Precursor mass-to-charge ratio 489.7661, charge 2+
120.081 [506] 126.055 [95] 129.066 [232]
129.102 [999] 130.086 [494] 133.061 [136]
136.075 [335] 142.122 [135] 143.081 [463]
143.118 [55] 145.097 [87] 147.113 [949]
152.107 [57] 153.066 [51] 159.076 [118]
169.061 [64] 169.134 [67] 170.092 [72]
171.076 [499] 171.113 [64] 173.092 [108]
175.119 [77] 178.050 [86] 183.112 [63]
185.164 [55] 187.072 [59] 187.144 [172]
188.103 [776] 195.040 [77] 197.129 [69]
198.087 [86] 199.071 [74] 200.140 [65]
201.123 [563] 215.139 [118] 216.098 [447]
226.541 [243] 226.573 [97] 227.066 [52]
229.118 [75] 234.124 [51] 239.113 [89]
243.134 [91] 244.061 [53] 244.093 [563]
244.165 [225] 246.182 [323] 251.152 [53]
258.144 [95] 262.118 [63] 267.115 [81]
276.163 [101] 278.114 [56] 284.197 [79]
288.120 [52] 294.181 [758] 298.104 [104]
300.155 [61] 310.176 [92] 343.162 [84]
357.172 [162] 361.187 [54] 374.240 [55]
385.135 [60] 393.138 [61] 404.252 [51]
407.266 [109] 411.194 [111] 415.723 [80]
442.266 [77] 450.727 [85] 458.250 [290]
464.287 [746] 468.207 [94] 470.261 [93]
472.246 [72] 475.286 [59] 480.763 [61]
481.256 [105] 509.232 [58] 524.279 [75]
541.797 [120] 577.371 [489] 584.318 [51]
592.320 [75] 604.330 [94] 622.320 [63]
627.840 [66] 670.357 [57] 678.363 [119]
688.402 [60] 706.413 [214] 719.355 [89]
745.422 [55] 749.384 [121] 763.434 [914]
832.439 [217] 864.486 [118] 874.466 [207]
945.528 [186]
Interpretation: NTGEIGLFK
Posterior probability: 0.99
PTMs: none | Formula: C44H71N11O14 | Explained intensity: 46% | Source protein: Alanine--tRNA ligase (alaS, H9U9P0) | Observed mass: 977.518 Da | Order not fixed by the main ion series: none
Fragment ions: 120.081: imm(F); 129.102: y1-18; 130.086: y1-17; 147.113: y1; 188.103: a2; 198.087: b2-18; 199.071: b2-17; 216.098: b2; 284.197: internal-IGL; 288.120: internal-TGE; 294.181: y2; 300.155: internal-GEI; 385.135: b4-17; 407.266: y3; 464.287: y4; 480.763: p-18^2+; 481.256: p-17^2+; 577.371: y5; 688.402: y6-18; 706.413: y6; 745.422: y7-18; 763.434: y7; 864.486: y8

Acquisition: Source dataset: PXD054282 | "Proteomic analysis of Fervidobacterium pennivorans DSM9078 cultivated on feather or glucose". Sample origin: Fervidobacterium pennivorans DSM 9078. Conditions of this sample: strain: DSM 9078; genome: CP003260. Digestion: trypsin. Instrument: Orbitrap Exploris 480.